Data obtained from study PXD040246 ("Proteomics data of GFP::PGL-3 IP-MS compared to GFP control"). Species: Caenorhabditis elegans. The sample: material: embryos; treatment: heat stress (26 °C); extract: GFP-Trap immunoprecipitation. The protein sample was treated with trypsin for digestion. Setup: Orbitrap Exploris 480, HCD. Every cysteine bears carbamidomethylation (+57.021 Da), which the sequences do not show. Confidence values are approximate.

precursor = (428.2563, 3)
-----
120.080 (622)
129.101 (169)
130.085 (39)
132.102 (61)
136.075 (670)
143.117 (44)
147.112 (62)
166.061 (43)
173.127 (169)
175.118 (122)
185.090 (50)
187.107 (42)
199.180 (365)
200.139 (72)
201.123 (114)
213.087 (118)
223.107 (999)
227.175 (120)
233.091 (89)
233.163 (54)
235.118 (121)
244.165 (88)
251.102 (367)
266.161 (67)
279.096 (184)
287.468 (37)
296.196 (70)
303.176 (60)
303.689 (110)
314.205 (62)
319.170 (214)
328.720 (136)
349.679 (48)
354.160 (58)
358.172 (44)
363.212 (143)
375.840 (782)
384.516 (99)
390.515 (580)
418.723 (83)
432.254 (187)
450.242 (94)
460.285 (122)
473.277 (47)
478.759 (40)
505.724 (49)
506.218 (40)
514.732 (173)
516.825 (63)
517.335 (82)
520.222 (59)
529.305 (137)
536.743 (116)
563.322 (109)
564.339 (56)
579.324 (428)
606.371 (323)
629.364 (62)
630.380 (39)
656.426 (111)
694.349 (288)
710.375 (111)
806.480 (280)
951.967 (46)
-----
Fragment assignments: 147.112: y1 | 244.165: y2 | 606.371: y5 | 303.689: y5++ | 806.480: y7 | 460.285: y8++ | 516.825: y9++ | 251.102: b2 | 129.101: y1-H2O | 130.085: y1-NH3 | 233.091: b2-H2O | 223.107: a2 | 296.196: int(LIS-H2O) | 314.205: int(LIS) | 363.212: int(PHK) | 136.075: Imm-Y
Call: SYLISLPHKPK, 98%
Formula: C61H99N15O15
Explained intensity: 35%
Bond coverage: 6 of 10
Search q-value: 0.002
Source protein: Mitogen-activated protein kinase mpk-1 (mpk-1, P39745)
Protein positions: 333-343
Species: Caenorhabditis elegans
Neutral mass: 1281.747 Da